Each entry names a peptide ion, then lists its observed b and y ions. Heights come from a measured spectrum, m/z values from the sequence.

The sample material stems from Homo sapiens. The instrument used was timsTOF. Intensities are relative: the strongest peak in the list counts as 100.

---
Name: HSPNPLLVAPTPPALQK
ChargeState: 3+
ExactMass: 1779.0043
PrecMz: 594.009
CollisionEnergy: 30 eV
productMz: [275.171, 323.669, 327.203, 388.255, 426.253, 429.745, 436.194, 556.345, 646.331, 653.398, 754.446, 759.415, 851.499, 858.483, 922.536, 929.520, 1021.604]
h: [53, 53, 47, 42, 28, 36, 62, 60, 100, 85, 30, 39, 79, 32, 26, 20, 26]
assignment: ["y2", "b6++", "y6++", "y3", "y8++", "b8++", "b4", "y5", "b6", "y6", "y7", "b7", "y8", "b8", "y9", "b9", "y10"]

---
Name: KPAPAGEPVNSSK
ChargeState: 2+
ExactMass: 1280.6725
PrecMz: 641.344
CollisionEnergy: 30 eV
productMz: [435.220, 631.341, 748.399, 817.405, 847.467, 888.442, 985.495, 1048.542, 1056.532, 1135.574]
h: [70, 74, 76, 88, 73, 68, 72, 29, 100, 57]
assignment: ["y4", "y6", "b8", "y8", "b9", "y9", "y10", "b11", "y11", "b12"]

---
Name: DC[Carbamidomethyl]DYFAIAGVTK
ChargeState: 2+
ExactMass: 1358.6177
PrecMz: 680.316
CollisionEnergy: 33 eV
productMz: [391.092, 404.250, 475.287, 554.155, 588.372, 659.409, 701.224, 772.261, 806.477, 885.345, 956.382, 969.540, 1084.567]
h: [42, 36, 39, 47, 74, 34, 30, 66, 48, 18, 29, 29, 100]
assignment: ["b3", "y4", "y5", "b4", "y6", "y7", "b5", "b6", "y8", "b7", "b8", "y9", "y10"]

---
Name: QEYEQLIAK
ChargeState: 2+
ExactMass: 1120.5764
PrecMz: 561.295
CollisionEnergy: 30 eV
productMz: [218.150, 258.108, 331.234, 421.172, 444.318, 550.214, 572.377, 678.273, 701.419, 791.357, 864.483, 904.441, 975.478, 993.525]
h: [18, 19, 35, 40, 30, 19, 65, 12, 70, 15, 100, 9, 7, 21]
assignment: ["y2", "b2", "y3", "b3", "y4", "b4", "y5", "b5", "y6", "b6", "y7", "b7", "b8", "y8"]

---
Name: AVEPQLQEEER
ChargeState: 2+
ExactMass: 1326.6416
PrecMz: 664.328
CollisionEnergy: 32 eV
productMz: [562.247, 690.305, 803.389, 931.448, 1028.501, 1157.543]
h: [98, 31, 100, 74, 69, 62]
assignment: ["y4", "y5", "y6", "y7", "y8", "y9"]

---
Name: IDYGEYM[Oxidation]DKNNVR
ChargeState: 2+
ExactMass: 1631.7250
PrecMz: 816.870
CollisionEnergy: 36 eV
productMz: [388.230, 502.273, 578.246, 630.368, 745.395, 892.431, 1003.371, 1055.494, 1241.558, 1519.648]
h: [15, 92, 76, 68, 100, 64, 65, 63, 43, 12]
assignment: ["y3", "y4", "b5", "y5", "y6", "y7", "b8", "y8", "y10", "y12"]

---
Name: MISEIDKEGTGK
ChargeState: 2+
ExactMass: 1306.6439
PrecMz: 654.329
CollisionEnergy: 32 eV
productMz: [491.246, 574.291, 619.341, 734.368, 847.452, 946.455, 976.495, 1063.527, 1176.611]
h: [100, 48, 70, 89, 31, 88, 94, 53, 25]
assignment: ["y5", "b5", "y6", "y7", "y8", "b8", "y9", "y10", "y11"]

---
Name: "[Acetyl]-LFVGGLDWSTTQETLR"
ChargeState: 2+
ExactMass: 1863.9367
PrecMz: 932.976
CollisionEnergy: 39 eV
productMz: [288.203, 303.170, 389.251, 402.239, 459.260, 516.282, 518.293, 629.366, 646.352, 744.393, 747.400, 848.447, 930.472, 935.479, 1017.504, 1121.559, 1236.585, 1347.658, 1349.670, 1406.691, 1463.713, 1476.701, 1562.781]
h: [21, 52, 75, 42, 24, 82, 28, 44, 22, 36, 38, 78, 35, 100, 11, 59, 52, 17, 20, 25, 26, 5, 4]
assignment: ["y2", "b2", "y3", "b3", "b4", "b5", "y4", "b6", "y5", "b7", "y6", "y7", "b8", "y8", "b9", "y9", "y10", "b12", "y11", "y12", "y13", "b13", "y14"]

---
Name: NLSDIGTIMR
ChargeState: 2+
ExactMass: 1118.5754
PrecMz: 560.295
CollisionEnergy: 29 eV
productMz: [419.243, 520.291, 577.313, 690.397, 805.424, 892.456]
h: [65, 97, 8, 77, 51, 100]
assignment: ["y3", "y4", "y5", "y6", "y7", "y8"]

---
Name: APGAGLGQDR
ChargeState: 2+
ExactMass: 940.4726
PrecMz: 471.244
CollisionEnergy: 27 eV
productMz: [297.156, 418.204, 467.261, 475.226, 588.310, 645.331, 716.369, 767.368, 773.390, 870.443]
h: [32, 20, 31, 58, 25, 42, 27, 22, 100, 35]
assignment: ["b4", "y3", "b6", "y4", "y5", "y6", "y7", "b9", "y8", "y9"]

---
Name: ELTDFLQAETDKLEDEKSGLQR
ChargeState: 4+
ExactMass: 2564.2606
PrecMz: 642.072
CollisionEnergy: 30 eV
productMz: [409.230, 560.315, 587.807, 688.410, 759.892, 817.453, 824.413, 847.420, 859.931, 923.961, 980.503, 1111.550, 1174.606]
h: [56, 37, 100, 46, 55, 54, 6, 35, 75, 42, 52, 44, 26]
assignment: ["y7++", "y5", "y10++", "y6", "y13++", "y7", "y14++", "b7", "y15++", "y16++", "y17++", "y19++", "y10"]

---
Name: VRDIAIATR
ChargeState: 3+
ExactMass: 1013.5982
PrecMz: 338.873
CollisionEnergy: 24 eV
productMz: [256.177, 347.204, 371.204, 460.288, 484.288, 555.325, 668.409]
h: [100, 66, 40, 60, 44, 54, 67]
assignment: ["b2", "y3", "b3", "y4", "b4", "b5", "b6"]

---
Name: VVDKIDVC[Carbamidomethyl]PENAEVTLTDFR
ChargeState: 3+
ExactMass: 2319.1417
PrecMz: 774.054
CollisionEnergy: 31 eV
productMz: [437.214, 635.311, 651.346, 670.377, 670.829, 696.344, 735.351, 752.394, 769.445, 825.893, 851.462, 929.476, 980.505, 1026.529, 1051.542, 1165.585, 1391.680]
h: [58, 59, 42, 46, 100, 70, 58, 46, 32, 50, 50, 62, 72, 38, 26, 17, 59]
assignment: ["y3", "b11++", "y5", "b6", "b12++", "y12++", "b13++", "y6", "b7", "y14++", "y7", "b8", "y8", "b9", "y9", "y10", "y12"]